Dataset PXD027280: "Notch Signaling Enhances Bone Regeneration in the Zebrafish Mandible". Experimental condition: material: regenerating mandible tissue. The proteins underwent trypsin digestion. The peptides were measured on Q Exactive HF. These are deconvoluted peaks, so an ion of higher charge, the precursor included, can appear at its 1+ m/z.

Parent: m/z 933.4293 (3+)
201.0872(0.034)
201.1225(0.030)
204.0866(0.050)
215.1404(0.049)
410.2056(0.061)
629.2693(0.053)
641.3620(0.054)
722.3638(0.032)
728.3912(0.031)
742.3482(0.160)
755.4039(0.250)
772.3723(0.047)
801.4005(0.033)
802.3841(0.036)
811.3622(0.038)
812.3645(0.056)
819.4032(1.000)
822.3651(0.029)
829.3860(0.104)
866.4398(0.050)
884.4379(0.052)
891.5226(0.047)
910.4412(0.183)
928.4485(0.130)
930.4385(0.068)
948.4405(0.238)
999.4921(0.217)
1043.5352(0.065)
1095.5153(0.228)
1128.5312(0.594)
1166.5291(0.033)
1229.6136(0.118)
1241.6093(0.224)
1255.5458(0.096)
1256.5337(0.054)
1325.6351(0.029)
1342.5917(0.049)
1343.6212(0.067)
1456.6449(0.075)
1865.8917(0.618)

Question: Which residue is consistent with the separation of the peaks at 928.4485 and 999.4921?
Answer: Observed difference: 71.0436. Matching residue: alanine (A). Residue mass: 71.0371.

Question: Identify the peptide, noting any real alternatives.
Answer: AYHEQLSVAEITNSC(+57.02)FEPSNQM(+15.99)VK
ID confidence: secure, 99%

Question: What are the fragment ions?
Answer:
- y7, 819.4032
- b10, 1128.5312
- y7-CH4SO, 755.4039
- y8, 948.4405
- y9, 1095.5153
- b11, 1241.6093
- b9, 999.4921
- b8-H2O, 910.4412
- b6, 742.3482
- b8, 928.4485
- b7, 829.3860
- y10, 1255.5458
- y8-H2O, 930.4385
- y7++, 410.2056
- b7-NH3, 812.3645
- b5, 629.2693
- int IT, 215.1404
- y11, 1342.5917
- b14++, 772.3723
- y7-NH3, 802.3841
- int AE, 201.0872
- y7-H2O, 801.4005
- int LS, 201.1225
- b12-NH3, 1325.6351

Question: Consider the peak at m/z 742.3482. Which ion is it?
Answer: The ion observed at m/z 742.3482 is b6. It represents the first 6 residues (AYHEQL), charge 1+.